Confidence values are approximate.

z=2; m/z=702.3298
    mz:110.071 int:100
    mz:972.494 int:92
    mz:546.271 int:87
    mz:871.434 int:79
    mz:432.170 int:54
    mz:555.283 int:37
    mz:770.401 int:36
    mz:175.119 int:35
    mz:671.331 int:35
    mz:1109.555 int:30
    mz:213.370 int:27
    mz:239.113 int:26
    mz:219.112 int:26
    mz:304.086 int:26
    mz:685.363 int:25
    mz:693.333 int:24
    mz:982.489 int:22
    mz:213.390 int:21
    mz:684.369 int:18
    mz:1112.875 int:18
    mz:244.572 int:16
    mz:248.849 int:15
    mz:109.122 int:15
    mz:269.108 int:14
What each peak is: 175.119: y1 +R; 671.331: y5; 770.401: y6 +V; 972.494: y8 +TT; 1109.555: y9 +H; 555.283: y9++; 432.170: b3 +YMH; 546.271: y9-H2O++; 693.333: p-H2O++; 239.113: int HT; 269.108: int MH; 110.071: imm. H
First choice: YMHTTVEMVHR [0.99]
Matched intensity: 65% | Bond coverage: 5 of 10 | Order not shown by the fragments: Y1-M2, E7-H10

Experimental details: The sample analysed here came from Maribacter sp. MAR_2009_72. Experimental condition: strain: MAR_2009_72 (DSM 29384); material: cells; medium: HaHa_100V with 0.3 g/L casamino acids; treatment: galactose; dose: 2 g/L; time: harvest at OD600 0.25. Proteolytic enzyme: trypsin. The peptide ions were fragmented by HCD; the mass spectrometer was Q Exactive HF.